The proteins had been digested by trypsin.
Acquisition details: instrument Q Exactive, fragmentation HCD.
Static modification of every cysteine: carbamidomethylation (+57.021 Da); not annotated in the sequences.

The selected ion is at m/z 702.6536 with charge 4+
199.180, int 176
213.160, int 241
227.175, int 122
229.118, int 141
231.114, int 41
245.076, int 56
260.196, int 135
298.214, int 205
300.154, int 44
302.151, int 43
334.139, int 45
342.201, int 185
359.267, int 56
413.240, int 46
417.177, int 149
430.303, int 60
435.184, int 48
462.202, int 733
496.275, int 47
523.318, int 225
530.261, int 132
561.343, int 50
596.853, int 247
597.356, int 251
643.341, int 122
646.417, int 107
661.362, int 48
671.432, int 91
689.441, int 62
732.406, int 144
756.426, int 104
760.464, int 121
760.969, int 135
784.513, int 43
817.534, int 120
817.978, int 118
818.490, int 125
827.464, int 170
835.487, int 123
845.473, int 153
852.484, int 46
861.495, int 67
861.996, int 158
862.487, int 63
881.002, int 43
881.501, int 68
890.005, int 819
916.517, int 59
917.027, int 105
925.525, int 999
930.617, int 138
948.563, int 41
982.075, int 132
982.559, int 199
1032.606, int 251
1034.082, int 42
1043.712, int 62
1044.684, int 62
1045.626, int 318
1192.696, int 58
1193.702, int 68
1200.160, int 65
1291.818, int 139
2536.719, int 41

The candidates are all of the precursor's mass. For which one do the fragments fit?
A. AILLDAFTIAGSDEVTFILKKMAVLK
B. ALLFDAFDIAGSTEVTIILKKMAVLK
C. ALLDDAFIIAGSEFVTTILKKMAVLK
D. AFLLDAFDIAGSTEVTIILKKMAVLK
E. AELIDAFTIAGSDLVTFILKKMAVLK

A, which is AILLDAFTIAGSDEVTFILKKMAVLK.

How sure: 99%
Labelled peaks: 199.180 = internal IL-CO; 213.160 = internal VL; 227.175 = internal IL; 229.118 = internal LD; 245.076 = internal DE; 260.196 = y2; 298.214 = b3; 300.154 = internal LDA; 302.151 = internal MAV; 334.139 = internal DAF; 342.201 = internal LLD; 359.267 = y3; 413.240 = internal LLDA; 430.303 = y4; 435.184 = internal DAFT; 561.343 = y5; 597.356 = b6; 646.417 = y11^2; 689.441 = y6; 760.464 = y13^2; 760.969 = y13^2 M+1; 817.534 = y7; 817.978 = y14^2; 827.464 = b8-H2O; 845.473 = b8; 852.484 = y15-H2O^2; 861.495 = y15^2; 881.002 = y16-H2O^2; 881.501 = y16-NH3^2; 890.005 = y16^2; 916.517 = y17-H2O^2; 917.027 = y17-NH3^2; 925.525 = y17^2; 930.617 = y8; 982.075 = y18^2; 1032.606 = y19^2; 1043.712 = y9; 1291.818 = y11